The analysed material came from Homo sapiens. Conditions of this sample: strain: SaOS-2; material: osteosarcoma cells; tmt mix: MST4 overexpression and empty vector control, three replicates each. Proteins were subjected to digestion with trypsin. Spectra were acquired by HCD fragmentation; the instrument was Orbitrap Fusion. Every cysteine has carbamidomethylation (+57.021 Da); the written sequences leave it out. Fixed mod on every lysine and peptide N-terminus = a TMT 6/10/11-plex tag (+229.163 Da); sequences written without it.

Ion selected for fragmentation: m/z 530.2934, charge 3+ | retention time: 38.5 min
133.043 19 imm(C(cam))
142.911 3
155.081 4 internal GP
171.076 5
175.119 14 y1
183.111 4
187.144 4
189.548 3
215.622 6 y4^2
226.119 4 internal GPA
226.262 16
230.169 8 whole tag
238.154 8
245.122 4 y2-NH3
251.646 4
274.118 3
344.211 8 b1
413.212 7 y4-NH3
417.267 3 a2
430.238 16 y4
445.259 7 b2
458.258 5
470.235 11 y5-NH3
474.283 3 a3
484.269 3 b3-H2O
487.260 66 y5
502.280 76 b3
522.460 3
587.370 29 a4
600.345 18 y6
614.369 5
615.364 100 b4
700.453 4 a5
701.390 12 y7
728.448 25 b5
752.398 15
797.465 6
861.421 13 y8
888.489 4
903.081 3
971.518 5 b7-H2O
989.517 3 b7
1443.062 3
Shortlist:
1. NTGIICTIGPASR (0.99)
Chemical formula: C64[13C]4H118N19[15N]O21S | Theoretical neutral mass: 1587.8606 Da | Explained intensity: 83% | Bonds covered: 10 of 12 | Precursor neutral mass: 1587.858 Da | Order taken from the database: P10-S12